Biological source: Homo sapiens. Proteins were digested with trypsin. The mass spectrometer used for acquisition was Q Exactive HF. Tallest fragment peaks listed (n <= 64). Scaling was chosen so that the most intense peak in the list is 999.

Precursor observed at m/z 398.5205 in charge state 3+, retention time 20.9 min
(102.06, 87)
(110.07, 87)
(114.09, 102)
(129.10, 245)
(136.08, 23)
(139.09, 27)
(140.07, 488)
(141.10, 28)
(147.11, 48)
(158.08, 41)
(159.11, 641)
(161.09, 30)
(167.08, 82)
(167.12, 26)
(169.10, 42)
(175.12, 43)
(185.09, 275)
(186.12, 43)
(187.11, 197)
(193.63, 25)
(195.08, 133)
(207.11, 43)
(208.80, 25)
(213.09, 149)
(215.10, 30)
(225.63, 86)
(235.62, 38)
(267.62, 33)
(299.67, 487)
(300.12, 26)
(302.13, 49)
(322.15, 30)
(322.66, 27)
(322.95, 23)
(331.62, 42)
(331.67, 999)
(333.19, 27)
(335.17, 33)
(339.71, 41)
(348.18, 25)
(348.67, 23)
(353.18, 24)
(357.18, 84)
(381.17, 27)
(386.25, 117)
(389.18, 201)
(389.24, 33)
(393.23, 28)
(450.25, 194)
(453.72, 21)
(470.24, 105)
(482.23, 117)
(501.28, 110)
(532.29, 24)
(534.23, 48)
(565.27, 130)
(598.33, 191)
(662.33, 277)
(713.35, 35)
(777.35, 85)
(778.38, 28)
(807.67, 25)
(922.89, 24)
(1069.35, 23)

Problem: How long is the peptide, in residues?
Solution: A total of 10 residues.

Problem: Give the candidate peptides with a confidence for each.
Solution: {"ETSVDPDM[+15.9949]RK": 0.99}

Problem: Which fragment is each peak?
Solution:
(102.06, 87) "a1+"
(110.07, 87) "n/a"
(114.09, 102) "n/a"
(129.10, 245) "y1-H2O+"
(136.08, 23) "n/a"
(139.09, 27) "n/a"
(140.07, 488) "n/a"
(141.10, 28) "n/a"
(147.11, 48) "y1+"
(158.08, 41) "n/a"
(159.11, 641) "n/a"
(161.09, 30) "n/a"
(167.08, 82) "n/a"
(167.12, 26) "n/a"
(169.10, 42) "n/a"
(175.12, 43) "n/a"
(185.09, 275) "n/a"
(186.12, 43) "n/a"
(187.11, 197) "n/a"
(193.63, 25) "y3-CH4SO++"
(195.08, 133) "n/a"
(207.11, 43) "n/a"
(208.80, 25) "n/a"
(213.09, 149) "b2-H2O+"
(215.10, 30) "n/a"
(225.63, 86) "y3++"
(235.62, 38) "n/a"
(267.62, 33) "n/a"
(299.67, 487) "y5-CH4SO++"
(300.12, 26) "b3-H2O+"
(302.13, 49) "n/a"
(322.15, 30) "n/a"
(322.66, 27) "y5-H2O++"
(322.95, 23) "n/a"
(331.62, 42) "n/a"
(331.67, 999) "y5++"
(333.19, 27) "n/a"
(335.17, 33) "n/a"
(339.71, 41) "n/a"
(348.18, 25) "n/a"
(348.67, 23) "n/a"
(353.18, 24) "n/a"
(357.18, 84) "y6-CH4SO++"
(381.17, 27) "n/a"
(386.25, 117) "y3-CH4SO+"
(389.18, 201) "y6++"
(389.24, 33) "n/a"
(393.23, 28) "n/a"
(450.25, 194) "y3+"
(453.72, 21) "n/a"
(470.24, 105) "n/a"
(482.23, 117) "y8++"
(501.28, 110) "y4-CH4SO+"
(532.29, 24) "n/a"
(534.23, 48) "n/a"
(565.27, 130) "y4+"
(598.33, 191) "y5-CH4SO+"
(662.33, 277) "y5+"
(713.35, 35) "n/a"
(777.35, 85) "y6+"
(778.38, 28) "n/a"
(807.67, 25) "n/a"
(922.89, 24) "n/a"
(1069.35, 23) "n/a"

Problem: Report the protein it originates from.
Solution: Sepiapterin reductase (SPR, P35270), residues 211 to 220.

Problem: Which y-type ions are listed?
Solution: y1, y3, y4, y5, y6 and y8.

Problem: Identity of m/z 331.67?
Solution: m/z 331.67: y5++, the last 5 residues (PDMRK), charge 2+.